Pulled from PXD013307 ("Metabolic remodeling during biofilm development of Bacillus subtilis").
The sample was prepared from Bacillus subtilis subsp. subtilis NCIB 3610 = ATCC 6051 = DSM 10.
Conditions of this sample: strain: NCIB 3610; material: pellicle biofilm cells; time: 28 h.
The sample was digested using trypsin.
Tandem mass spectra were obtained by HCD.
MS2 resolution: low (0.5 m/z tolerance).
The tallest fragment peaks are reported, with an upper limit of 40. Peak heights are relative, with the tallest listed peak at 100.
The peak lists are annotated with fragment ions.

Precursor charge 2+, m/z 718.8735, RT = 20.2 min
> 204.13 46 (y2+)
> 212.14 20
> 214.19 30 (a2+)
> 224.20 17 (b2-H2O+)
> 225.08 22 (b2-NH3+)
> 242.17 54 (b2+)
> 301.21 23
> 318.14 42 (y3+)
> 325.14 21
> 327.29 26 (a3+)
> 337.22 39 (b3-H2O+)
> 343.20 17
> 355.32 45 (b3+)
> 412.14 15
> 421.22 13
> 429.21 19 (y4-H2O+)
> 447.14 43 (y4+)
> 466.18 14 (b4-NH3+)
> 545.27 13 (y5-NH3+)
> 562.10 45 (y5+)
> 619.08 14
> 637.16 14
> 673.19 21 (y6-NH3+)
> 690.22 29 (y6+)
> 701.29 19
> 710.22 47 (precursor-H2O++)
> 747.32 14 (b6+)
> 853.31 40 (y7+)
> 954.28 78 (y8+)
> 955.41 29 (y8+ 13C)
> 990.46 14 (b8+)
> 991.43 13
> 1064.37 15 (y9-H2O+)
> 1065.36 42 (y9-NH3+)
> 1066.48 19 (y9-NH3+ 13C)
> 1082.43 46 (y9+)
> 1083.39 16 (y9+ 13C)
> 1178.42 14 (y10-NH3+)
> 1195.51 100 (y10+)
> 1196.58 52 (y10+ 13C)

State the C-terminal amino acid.
Lysine, symbol K.

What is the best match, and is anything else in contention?
KIIQTYQDENGK
Probability: 99%

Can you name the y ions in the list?
y2, y3, y4, y5, y6, y7, y8, y9 and y10.

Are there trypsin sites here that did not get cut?
Yes: after K1 (1 in all).

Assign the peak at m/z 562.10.
What appears at m/z 562.10 is y5+, namely the last 5 residues (DENGK), charge 1+.

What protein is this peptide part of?
Glutamine--fructose-6-phosphate aminotransferase [isomerizing] (glmS, P0CI73), residues 265 to 276.